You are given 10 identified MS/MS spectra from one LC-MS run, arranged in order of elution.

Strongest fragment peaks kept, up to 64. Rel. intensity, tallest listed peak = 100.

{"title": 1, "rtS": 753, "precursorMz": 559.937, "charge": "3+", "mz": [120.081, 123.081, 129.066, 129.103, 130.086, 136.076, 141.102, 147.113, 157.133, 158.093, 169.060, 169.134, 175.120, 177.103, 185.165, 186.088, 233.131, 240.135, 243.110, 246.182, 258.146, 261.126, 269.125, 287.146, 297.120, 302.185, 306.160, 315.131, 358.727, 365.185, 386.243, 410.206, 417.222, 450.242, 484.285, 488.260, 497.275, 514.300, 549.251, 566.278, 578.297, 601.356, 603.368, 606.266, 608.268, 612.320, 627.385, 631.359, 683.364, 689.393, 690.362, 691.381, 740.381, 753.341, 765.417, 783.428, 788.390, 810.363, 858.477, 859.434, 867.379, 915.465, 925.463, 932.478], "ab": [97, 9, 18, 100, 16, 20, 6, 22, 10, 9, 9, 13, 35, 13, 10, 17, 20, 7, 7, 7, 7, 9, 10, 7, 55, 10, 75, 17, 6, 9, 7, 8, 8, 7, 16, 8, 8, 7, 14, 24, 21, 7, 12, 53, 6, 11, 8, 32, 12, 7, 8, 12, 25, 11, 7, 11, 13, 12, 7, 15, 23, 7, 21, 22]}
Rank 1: ARQQAGAGAGGFGGADMR
Estimated confidence: 0.99
Other contenders: -
Chemical formula: C67H108N26O23S; Cleavages seen: 10 of 17; Protein's organism: Nitrospira moscoviensis; Neutral mass: 1676.789 Da; Order not fixed by the main ion series: A1-G6, G14-D16
Ion assignments: 120.081 (imm(F)); 306.160 (y2+); 606.266 (y6+); 175.120 (y1+); 740.381 (b8+); 867.379 (y9+); 925.463 (b11+); 186.088 (internal-GAG); 549.251 (y5+); 810.363 (y8+); 683.364 (b7+); 753.341 (y7+); 612.320 (b6+); 158.093 (y1-NH3+); 243.110 (internal-GAGG)

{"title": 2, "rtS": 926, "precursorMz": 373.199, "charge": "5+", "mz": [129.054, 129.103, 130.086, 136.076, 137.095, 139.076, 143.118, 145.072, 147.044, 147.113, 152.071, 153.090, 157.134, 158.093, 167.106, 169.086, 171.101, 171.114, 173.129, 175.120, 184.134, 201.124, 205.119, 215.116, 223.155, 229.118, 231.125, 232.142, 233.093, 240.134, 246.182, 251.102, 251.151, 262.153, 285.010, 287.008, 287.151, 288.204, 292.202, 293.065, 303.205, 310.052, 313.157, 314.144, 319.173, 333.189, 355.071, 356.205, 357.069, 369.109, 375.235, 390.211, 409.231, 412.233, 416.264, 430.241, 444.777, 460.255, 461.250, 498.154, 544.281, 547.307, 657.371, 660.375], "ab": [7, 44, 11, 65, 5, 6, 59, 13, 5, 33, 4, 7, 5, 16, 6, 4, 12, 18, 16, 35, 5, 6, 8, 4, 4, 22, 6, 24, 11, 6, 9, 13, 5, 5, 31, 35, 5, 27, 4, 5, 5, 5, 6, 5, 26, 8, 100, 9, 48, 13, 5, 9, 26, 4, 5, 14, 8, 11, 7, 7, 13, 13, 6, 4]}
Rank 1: GLYDPTGVKHHINPTGR
Estimated confidence: 0.90
Other contenders: -
Chemical formula: C82H128N26O24; Cleavages seen: 7 of 16; Protein's organism: Nitrospira moscoviensis; Neutral mass: 1860.959 Da; Order not fixed by the main ion series: G1-L2, Y3-H11
Ion assignments: 136.076 (imm(Y)); 143.118 (a2+); 175.120 (y1+); 232.142 (y2+); 171.114 (b2+); 158.093 (y1-NH3+); 430.241 (y4+); 544.281 (y5+); 333.189 (y3+); 657.371 (y6+); 215.116 (y2-NH3+); 412.233 (y4-H2O+)

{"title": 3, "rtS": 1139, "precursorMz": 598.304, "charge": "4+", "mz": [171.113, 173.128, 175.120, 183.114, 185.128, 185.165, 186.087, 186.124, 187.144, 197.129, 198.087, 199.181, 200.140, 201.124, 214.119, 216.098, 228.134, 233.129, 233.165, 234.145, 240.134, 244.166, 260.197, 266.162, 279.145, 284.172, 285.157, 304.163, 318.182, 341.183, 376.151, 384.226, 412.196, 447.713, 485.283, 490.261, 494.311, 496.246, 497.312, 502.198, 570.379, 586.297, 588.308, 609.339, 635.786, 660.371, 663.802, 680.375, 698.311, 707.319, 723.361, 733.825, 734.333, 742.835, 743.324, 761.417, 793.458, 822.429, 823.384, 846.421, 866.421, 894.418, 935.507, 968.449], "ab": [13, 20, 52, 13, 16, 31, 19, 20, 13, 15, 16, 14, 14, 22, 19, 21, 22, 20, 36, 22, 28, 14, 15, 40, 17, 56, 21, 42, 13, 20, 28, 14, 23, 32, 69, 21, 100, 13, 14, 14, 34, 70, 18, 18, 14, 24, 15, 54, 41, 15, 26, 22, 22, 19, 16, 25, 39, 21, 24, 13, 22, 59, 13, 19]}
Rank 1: GQRHDTQAPYDGSALIADPIHK
Estimated confidence: 0.99
Other contenders: -
Chemical formula: C103H160N32O34; Cleavages seen: 12 of 21; Protein's organism: Nitrospira moscoviensis; Neutral mass: 2389.187 Da; Order not fixed by the main ion series: G1-Q2, R3-Q7, Y10-G12, P19-I20, H21-K22
Ion assignments: 494.311 (y4+); 894.418 (b8+); 284.172 (y2+); 680.375 (y6+); 698.311 (b13-H2O++); 266.162 (y2-H2O+); 793.458 (y7+); 447.713 (b8++); 376.151 (internal-PYD); 823.384 (b7+); 412.196 (b7++); 866.421 (a8+); 734.333 (b14-H2O++ iso1); 733.825 (b14-H2O++); 216.098 (internal-GSA); 742.835 (b14++); 186.087 (b2+); 609.339 (y5+); 198.087 (internal-GSA-H2O); 663.802 (b12++); 707.319 (b13++); 496.246 (b9++)

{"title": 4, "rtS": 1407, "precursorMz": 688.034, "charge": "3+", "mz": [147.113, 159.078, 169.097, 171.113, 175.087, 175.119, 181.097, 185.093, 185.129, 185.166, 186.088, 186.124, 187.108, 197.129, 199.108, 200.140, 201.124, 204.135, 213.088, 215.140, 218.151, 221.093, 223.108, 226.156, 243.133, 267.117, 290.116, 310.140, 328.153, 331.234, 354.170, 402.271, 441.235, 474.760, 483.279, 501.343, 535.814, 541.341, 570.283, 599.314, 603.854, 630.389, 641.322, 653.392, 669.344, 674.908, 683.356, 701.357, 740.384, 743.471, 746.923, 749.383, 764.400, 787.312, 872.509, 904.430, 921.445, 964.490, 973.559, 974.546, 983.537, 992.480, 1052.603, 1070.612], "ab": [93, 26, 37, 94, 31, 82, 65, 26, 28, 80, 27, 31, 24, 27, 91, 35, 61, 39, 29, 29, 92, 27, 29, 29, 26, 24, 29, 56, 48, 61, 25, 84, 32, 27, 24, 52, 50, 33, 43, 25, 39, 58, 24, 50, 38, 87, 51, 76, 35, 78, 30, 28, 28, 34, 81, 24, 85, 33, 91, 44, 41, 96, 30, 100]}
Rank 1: KAAGQGTSYGAPTELEVALAK
Estimated confidence: 0.99
Other contenders: -
Chemical formula: C90H148N24O31; Cleavages seen: 13 of 20; Protein's organism: Nitrospira moscoviensis; Neutral mass: 2061.080 Da; Order not fixed by the main ion series: K1-A2, A3-S8, Y9-G10
Ion assignments: 1070.612 (y10+); 992.480 (b11+); 171.113 (internal-VA); 147.113 (y1+); 218.151 (y2+); 199.108 (internal-PT); 973.559 (y9+); 921.445 (b10+); 402.271 (y4+); 872.509 (y8+); 743.471 (y7+); 701.357 (b8+); 181.097 (internal-PT-H2O); 201.124 (y2-NH3+); 331.234 (y3+); 630.389 (y6+); 310.140 (internal-PTE-H2O); 501.343 (y5+); 683.356 (b8-H2O+); 535.814 (y10++); 328.153 (internal-PTE); 570.283 (internal-PTELE); 669.344 (internal-PTELEV); 169.097 (internal-AP); 200.140 (b2+); 964.490 (a11+); 441.235 (internal-PTEL); 1052.603 (y10-H2O+); 215.140 (internal-EL-CO); 185.129 (internal-AL); 221.093 (internal-YG); 186.088 (internal-GQ); 159.078 (internal-GT); 243.133 (internal-EL); 904.430 (b10-NH3+)

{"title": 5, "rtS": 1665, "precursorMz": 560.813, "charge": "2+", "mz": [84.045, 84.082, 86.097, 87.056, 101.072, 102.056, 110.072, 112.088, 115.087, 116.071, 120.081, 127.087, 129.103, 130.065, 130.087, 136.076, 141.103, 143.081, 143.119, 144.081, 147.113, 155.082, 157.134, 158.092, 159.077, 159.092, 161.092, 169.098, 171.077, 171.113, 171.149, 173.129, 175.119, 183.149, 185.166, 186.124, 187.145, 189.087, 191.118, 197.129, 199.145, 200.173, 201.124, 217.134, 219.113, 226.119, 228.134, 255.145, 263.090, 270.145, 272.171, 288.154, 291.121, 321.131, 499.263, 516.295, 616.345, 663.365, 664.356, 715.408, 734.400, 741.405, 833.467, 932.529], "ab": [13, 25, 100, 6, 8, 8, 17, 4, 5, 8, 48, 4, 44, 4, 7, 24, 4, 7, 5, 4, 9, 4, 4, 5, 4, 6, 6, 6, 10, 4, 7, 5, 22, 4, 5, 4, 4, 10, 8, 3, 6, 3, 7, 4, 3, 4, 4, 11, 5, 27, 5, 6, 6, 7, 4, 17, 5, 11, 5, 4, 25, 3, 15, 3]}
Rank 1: STVVAFPFPR
Estimated confidence: 0.99
Other contenders: -
Chemical formula: C54H81N13O13; Cleavages seen: 7 of 9; Protein's organism: Nitrospira moscoviensis; Neutral mass: 1119.611 Da; Order not fixed by the main ion series: S1-T2, P7-F8
Ion assignments: 120.081 (imm(F)); 270.145 (b3-H2O+); 734.400 (y6+); 175.119 (y1+); 516.295 (y4+); 833.467 (y7+); 255.145 (y2-NH3+); 663.365 (y5+); 189.087 (b2+); 171.077 (b2-H2O+); 161.092 (a2+); 288.154 (b3+); 272.171 (y2+); 158.092 (y1-NH3+); 112.088 (imm(R-NH3)); 499.263 (y4-NH3+); 932.529 (y8+)

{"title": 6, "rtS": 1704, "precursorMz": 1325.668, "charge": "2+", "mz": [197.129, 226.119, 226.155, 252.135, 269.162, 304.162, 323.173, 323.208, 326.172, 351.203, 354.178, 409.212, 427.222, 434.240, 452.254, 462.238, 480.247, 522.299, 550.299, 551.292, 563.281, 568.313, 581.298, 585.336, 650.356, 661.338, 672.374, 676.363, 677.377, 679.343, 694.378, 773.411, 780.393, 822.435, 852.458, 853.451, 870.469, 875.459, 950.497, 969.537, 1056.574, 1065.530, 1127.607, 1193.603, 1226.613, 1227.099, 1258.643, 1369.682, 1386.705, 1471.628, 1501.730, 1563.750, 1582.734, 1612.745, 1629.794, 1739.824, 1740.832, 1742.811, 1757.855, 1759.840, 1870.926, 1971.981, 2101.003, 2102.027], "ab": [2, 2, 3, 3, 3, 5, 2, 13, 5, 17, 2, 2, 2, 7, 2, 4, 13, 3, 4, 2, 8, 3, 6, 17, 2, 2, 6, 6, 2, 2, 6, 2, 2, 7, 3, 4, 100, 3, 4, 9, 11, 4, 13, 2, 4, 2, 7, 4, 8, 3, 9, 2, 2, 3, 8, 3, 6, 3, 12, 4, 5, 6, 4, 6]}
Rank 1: AGAPGPVETIQQDQMASVPTSPAIER
Estimated confidence: 0.99
Other contenders: -
Chemical formula: C112H184N32O40S; Cleavages seen: 17 of 25; Protein's organism: Nitrospira moscoviensis; Neutral mass: 2649.321 Da; Order not fixed by the main ion series: A1-G5, P6-V7, P22-I24, E25-R26
Ion assignments: 870.469 (y8+); 351.203 (internal-PGPV); 585.336 (y5+); 480.247 (internal-PGPVE); 1127.607 (y11+); 1757.855 (y16+); 1056.574 (y10+); 969.537 (y9+); 1501.730 (y14+); 1386.705 (y13+); 1629.794 (y15+); 1258.643 (y12+); 672.374 (y6+); 1740.832 (y16-NH3+); 1971.981 (y18+); 581.298 (internal-PGPVET); 326.172 (internal-PVE); 1870.926 (y17+); 304.162 (y2+); 853.451 (y8-NH3+); 2101.003 (y19+); 550.299 (b7+); 1369.682 (y13-NH3+); 568.313 (y5-NH3+); 1739.824 (y16-H2O+); 252.135 (internal-PGP); 875.459 (b10-H2O+); 852.458 (y8-H2O+); 226.119 (internal-GAP); 197.129 (internal-PV); 773.411 (y7+); 679.343 (b8+); 354.178 (b5+); 427.222 (internal-PVET); 780.393 (b9+); 323.173 (internal-APGP); 661.338 (b8-H2O+)

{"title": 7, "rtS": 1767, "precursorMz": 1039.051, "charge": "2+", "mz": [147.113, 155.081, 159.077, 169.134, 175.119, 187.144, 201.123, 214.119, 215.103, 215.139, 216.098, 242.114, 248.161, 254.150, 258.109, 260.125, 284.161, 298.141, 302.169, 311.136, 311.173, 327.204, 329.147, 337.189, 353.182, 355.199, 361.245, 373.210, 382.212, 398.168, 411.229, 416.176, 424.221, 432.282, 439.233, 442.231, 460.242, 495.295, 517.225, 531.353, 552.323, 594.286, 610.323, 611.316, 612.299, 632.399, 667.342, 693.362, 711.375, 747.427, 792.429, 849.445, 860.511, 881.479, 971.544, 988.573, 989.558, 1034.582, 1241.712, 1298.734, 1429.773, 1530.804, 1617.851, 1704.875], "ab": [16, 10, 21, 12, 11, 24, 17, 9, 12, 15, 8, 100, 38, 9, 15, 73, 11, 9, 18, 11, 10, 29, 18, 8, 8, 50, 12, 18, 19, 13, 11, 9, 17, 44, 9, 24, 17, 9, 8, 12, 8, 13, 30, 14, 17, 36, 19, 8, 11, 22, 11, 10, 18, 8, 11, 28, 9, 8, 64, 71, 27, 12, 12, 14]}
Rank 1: SATISSTMGPGVQLDTVALTK
Estimated confidence: 0.99
Other contenders: -
Chemical formula: C88H153N23O32S; Cleavages seen: 16 of 20; Protein's organism: Nitrospira moscoviensis; Neutral mass: 2076.087 Da; Order not fixed by the main ion series: S1-A2, S6-T7, P10-V12
Ion assignments: 242.114 (b3-H2O+); 260.125 (b3+); 1298.734 (y13+); 1241.712 (y12+); 355.199 (b4-H2O+); 432.282 (y4+); 248.161 (y2+); 632.399 (y6+); 610.323 (internal-PGVQLD); 988.573 (y9+); 1429.773 (y14+); 187.144 (internal-TI-CO); 442.231 (b5-H2O+); 747.427 (y7+); 159.077 (b2+); 382.212 (internal-PGVQ); 860.511 (y8+); 302.169 (internal-TIS); 373.210 (b4+); 460.242 (b5+); 201.123 (internal-IS); 147.113 (y1+); 215.139 (internal-TI); 1704.875 (y17+); 1617.851 (y16+); 531.353 (y5+); 361.245 (y3+); 971.544 (y9-NH3+); 284.161 (internal-TIS-H2O); 155.081 (internal-GP); 311.173 (internal-GPGV); 495.295 (internal-PGVQL); 254.150 (internal-PGV)

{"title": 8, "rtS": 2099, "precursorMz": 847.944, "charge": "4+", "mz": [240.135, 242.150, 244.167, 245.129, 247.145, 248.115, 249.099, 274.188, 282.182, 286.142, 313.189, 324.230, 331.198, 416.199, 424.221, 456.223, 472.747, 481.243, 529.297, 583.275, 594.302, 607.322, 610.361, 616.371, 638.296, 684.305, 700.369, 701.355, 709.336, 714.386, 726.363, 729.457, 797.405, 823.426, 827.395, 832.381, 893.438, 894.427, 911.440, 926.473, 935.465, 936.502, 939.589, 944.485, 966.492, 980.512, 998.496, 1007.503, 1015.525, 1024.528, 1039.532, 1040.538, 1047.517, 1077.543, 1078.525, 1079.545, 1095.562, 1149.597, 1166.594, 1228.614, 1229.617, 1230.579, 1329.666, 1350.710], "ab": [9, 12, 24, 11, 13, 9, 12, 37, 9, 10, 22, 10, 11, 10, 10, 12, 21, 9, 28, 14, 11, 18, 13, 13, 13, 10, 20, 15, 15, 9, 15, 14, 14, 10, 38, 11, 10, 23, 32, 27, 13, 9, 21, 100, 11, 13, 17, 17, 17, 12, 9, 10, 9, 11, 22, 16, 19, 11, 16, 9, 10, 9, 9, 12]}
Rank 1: QHFLEAANLAPGDKVIWDSPALAPFGNPTSPK
Estimated confidence: 0.90
Other contenders: -
Chemical formula: C156H234N40O45; Cleavages seen: 12 of 31; Protein's organism: Nitrospira moscoviensis; Neutral mass: 3387.747 Da; Order not fixed by the main ion series: Q1-A6, P11-L22, G26-N27, P28-T29, P31-K32
Ion assignments: 944.485 (y9+); 911.440 (b8+); 529.297 (y5+); 926.473 (y9-H2O+); 244.167 (y2+); 894.427 (b8-NH3+); 313.189 (y3-H2O+); 1078.525 (b10-NH3+); 472.747 (y9++); 700.369 (y7+); 1095.562 (b10+); 998.496 (y10-NH3+); 1007.503 (b9-NH3+); 1015.525 (y10+); 709.336 (b6-NH3+); 726.363 (b6+); 797.405 (b7+); 638.296 (b5-NH3+); 610.361 (internal-PGDKVI); 456.223 (b8++); 1024.528 (b9+); 249.099 (b2-NH3+); 245.129 (internal-PF); 331.198 (y3+); 1077.543 (b10-H2O+); 893.438 (b8-H2O+); 286.142 (internal-PTS); 424.221 (y8++); 248.115 (b2-H2O+); 282.182 (internal-LAP)

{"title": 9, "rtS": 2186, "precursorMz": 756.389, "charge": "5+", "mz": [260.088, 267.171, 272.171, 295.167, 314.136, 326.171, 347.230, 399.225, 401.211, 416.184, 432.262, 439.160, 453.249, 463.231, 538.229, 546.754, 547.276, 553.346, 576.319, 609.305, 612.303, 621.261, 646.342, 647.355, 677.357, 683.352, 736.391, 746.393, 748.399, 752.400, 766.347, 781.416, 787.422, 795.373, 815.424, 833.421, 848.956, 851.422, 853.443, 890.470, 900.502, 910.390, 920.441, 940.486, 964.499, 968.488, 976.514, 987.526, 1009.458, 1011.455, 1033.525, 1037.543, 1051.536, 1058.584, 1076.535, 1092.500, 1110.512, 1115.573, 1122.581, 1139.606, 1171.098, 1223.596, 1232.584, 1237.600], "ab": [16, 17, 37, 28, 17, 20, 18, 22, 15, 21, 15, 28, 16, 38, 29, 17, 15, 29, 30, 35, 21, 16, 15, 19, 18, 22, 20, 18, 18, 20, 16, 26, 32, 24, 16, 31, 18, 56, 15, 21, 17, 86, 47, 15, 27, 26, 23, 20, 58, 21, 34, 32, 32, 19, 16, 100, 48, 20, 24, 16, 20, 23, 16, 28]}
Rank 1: GSDIVHDADVTILTPDLHIATLDKDASLDIEM[+15.9949]TVK
Estimated confidence: 0.90
Other contenders: -
Chemical formula: C163H269N41O59S; Cleavages seen: 16 of 34; Protein's organism: Nitrospira moscoviensis; Neutral mass: 3776.909 Da; Order not fixed by the main ion series: G1-D3, I4-H6, D7-A8, L13-T14, P15-D23, I30-M32, T33-K35
Ion assignments: 1092.500 (b11-H2O+); 910.390 (b9+); 1009.458 (b10+); 851.422 (y7+); 1110.512 (b11+); 463.231 (internal-PDLH); 609.305 (b6+); 1033.525 (y9-H2O+); 787.422 (y7-CH4SO+); 1051.536 (y9+); 833.421 (y7-H2O+); 576.319 (internal-PDLHI); 439.160 (internal-HDAD); 1237.600 (y11+); 964.499 (y8+); 795.373 (b8+); 1122.581 (y10+); 976.514 (b28+++); 1223.596 (b12+); 683.352 (y12++); 612.303 (b12++); 326.171 (internal-PDL); 736.391 (y6+); 1171.098 (y21++); 647.355 (internal-PDLHIA); 347.230 (y3+); 546.754 (b11-H2O++); 314.136 (internal-TPD); 900.502 (y8-CH4SO+); 260.088 (b3+)

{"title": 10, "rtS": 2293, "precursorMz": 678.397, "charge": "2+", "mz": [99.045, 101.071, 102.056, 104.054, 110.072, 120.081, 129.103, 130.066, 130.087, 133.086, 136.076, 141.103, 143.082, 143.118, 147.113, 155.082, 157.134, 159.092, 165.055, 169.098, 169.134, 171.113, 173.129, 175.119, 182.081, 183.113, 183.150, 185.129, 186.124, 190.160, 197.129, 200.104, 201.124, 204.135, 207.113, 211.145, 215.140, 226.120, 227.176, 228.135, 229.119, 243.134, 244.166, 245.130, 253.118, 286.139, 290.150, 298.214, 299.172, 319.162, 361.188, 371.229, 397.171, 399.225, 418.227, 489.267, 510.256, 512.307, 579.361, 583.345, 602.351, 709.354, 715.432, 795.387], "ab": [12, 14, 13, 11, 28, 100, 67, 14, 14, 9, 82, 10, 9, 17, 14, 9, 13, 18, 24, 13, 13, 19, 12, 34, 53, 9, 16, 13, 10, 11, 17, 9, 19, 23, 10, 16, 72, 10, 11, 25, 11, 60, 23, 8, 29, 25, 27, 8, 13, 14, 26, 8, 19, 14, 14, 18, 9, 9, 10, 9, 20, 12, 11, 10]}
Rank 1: IELGDIILAVDGK
Estimated confidence: 0.99
Other contenders: -
Chemical formula: C61H106N14O20; Cleavages seen: 8 of 12; Protein's organism: Nitrospira moscoviensis; Neutral mass: 1354.779 Da; Order not fixed by the main ion series: I1-E2, L3-I6
Ion assignments: 215.140 (a2+); 129.103 (y1-H2O+); 243.134 (b2+); 286.139 (internal-LGD); 204.135 (y2+); 602.351 (y6+); 489.267 (y5+); 418.227 (y4+); 319.162 (y3+); 147.113 (y1+); 399.225 (internal-LGDI); 130.087 (y1-NH3+); 102.056 (imm(E)); 715.432 (y7+); 186.124 (y2-H2O+); 510.256 (b5-H2O+); 298.214 (internal-ILA)

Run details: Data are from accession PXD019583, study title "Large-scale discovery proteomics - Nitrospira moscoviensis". Taxon: Nitrospira moscoviensis. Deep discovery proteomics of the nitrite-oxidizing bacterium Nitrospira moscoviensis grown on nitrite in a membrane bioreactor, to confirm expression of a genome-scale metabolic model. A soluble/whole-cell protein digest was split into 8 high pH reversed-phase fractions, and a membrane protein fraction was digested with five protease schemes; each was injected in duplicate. Experimental condition: strain: M-1; genome: NZ_CP011801.1; material: cells; medium: NOB mineral salts medium with nitrite; setting: membrane bioreactor, steady state; extract: membrane protein fraction (DDM solubilised). Protein cleavage by trypsin. Which instrument? Q Exactive.